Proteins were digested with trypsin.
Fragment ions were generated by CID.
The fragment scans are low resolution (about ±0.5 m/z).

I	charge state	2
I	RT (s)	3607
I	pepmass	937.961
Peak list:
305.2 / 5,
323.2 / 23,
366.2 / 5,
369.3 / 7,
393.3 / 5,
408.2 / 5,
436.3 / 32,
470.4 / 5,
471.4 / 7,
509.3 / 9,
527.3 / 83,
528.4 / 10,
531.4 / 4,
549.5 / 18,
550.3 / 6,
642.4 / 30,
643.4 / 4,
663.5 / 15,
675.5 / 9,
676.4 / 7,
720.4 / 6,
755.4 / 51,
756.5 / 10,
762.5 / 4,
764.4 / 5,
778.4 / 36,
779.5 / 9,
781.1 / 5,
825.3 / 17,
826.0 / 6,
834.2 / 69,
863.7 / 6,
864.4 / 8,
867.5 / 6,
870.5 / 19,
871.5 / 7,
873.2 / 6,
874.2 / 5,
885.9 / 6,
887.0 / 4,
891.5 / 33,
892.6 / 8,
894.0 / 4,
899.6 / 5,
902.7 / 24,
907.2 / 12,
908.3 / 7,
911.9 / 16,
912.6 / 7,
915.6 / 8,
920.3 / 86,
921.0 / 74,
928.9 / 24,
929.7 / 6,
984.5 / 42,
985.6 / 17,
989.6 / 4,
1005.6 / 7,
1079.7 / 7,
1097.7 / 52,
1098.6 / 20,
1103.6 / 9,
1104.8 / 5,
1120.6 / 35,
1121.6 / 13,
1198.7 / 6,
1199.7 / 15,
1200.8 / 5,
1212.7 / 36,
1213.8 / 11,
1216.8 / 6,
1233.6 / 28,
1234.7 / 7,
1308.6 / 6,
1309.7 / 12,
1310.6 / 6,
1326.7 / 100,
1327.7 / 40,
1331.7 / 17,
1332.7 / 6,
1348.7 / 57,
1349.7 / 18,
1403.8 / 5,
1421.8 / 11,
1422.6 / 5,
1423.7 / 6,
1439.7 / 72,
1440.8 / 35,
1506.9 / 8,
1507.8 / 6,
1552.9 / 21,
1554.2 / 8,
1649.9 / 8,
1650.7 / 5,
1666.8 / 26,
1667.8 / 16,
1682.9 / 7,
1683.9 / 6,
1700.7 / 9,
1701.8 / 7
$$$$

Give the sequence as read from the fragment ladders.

For precursor m/z 937.961 and charge 2+: neutral mass 1873.907 Da.

y series, read from the C-terminus, beginning at water plus a proton (19.018):
y(n) 369.3: +350.3 = a gap, not read here
y(n) 470.4: +101.1 = T
y(n) 527.3: +56.9 = G
y(n) 642.4: +115.1 = D
y(n) 755.4: +113.0 = L/I
y(n) 870.5: +115.1 = D
y(n) 984.5: +114.0 = N
y(n) 1097.7: +113.2 = L/I
y(n) 1212.7: +115.0 = D
y(n) 1326.7: +114.0 = N
y(n) 1439.7: +113.0 = L/I
y(n) 1552.9: +113.2 = L/I
y(n) 1666.8: +113.9 = N
The gap from the last y ion to the whole peptide (MH+) is 208.1, which corresponds to a mass that would fit A + H

For the b series, read from the N-terminus and start from a proton (1.007):
b(n) 323.2: +322.2 = a gap, not read here
b(n) 436.3: +113.1 = L/I
b(n) 663.5: +227.2 = a mass that would fit A + R, or K/Q + V, or L/I + N
b(n) 778.4: +114.9 = D
b(n) 891.5: +113.1 = L/I
b(n) 1005.6: +114.1 = N
b(n) 1120.6: +115.0 = D
b(n) 1233.6: +113.0 = L/I
b(n) 1348.7: +115.1 = D
b(n) 1506.9: +158.2 = a mass that would fit A + S, or G + T
b(n) 1700.7: +193.8 = a mass that would fit G + H, or P + P
MH+ less water exceeds the last b ion by 156.2, corresponding to R

These singly charged ions give only part of the sequence: [gap 208.1]NLLNDLNDLDGT[gap 193.8]R. Leu and Ile weigh the same, so both are written L.

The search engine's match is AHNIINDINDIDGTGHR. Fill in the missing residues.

AH weighs 208.096, for the gap of 208.1.
GH weighs 194.080, for the gap of 193.8.
Peptide mass: 1873.903 Da (calculated).

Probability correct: 0.99
Fragment ions: 305.2 b(3)-H2O | 323.2 b(3) | 369.3 y(3) | 408.2 a(4) | 436.3 b(4) | 470.4 y(4) | 509.3 y(5)-H2O | 527.3 y(5) | 528.4 y(5) iso1 | 531.4 b(5)-H2O | 549.5 b(5) or y(10)^2+ | 642.4 y(6) | 643.4 y(6) iso1 | 663.5 b(6) | 720.4 y(13)^2+ | 755.4 y(7) | 756.5 y(7) iso1 | 778.4 b(7) | 779.5 b(7) iso1 | 834.2 y(15)^2+ | 870.5 y(8) | 871.5 y(8) iso1 | 891.5 b(8) | 892.6 b(8) iso1 | 902.7 y(16)^2+ | 928.9 parent-H2O^2+ | 984.5 y(9) | 985.6 y(9) iso1 | 1005.6 b(9) | 1079.7 y(10)-H2O | 1097.7 y(10) | 1098.6 y(10) iso1 | 1103.6 b(10)-NH3 | 1120.6 b(10) | 1121.6 b(10) iso1 | 1212.7 y(11) | 1213.8 y(11) iso1 | 1216.8 b(11)-NH3 | 1233.6 b(11) | 1234.7 b(11) iso1 | 1308.6 y(12)-H2O | 1326.7 y(12) | 1327.7 y(12) iso1 | 1331.7 b(12)-NH3 | 1332.7 b(12)-NH3 iso1 | 1348.7 b(12) | 1349.7 b(12) iso1 | 1421.8 y(13)-H2O | 1439.7 y(13) | 1440.8 y(13) iso1 | 1506.9 b(14) | 1507.8 b(14) iso1 | 1552.9 y(14) | 1649.9 y(15)-NH3 | 1666.8 y(15) | 1667.8 y(15) iso1 | 1682.9 b(16)-H2O | 1700.7 b(16) | 1701.8 b(16) iso1